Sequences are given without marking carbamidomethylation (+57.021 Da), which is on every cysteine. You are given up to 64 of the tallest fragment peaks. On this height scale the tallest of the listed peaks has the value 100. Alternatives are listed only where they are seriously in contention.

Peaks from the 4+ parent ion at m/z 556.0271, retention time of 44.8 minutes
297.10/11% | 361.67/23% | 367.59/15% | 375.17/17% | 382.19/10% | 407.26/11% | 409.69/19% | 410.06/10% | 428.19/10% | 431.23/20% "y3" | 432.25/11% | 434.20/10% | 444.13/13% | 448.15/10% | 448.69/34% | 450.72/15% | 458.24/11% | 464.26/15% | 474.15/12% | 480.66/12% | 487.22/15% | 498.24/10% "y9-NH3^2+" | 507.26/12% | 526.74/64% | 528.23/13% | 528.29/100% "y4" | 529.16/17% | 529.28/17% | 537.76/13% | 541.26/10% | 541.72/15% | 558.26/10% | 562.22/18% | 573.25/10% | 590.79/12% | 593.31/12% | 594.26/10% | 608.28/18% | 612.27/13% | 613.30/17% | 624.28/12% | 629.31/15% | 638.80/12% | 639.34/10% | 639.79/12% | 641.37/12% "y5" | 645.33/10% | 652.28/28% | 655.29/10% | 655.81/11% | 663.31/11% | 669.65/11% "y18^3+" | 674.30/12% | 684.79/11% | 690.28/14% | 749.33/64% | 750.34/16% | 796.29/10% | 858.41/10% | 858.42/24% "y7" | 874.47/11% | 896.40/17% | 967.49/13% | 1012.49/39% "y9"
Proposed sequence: ITPPISCGHFVGPGCLPHFK [fairly confident]
Modifications: only the fixed ones
Formula: C102H153N27O25S2
Matched intensity: 20%
Cleavages seen: 6 of 19
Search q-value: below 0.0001
Measured neutral mass: 2220.079 Da
Order not fixed by the main ion series: I1-T2, P3-V11, G12-P13, G14-C15, H18-K20

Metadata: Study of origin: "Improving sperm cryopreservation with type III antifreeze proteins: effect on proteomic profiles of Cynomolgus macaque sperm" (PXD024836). Conditions of this sample: organism: Macaca fascicularis; material: sperm. The digest was prepared with trypsin. Recorded on timsTOF Pro.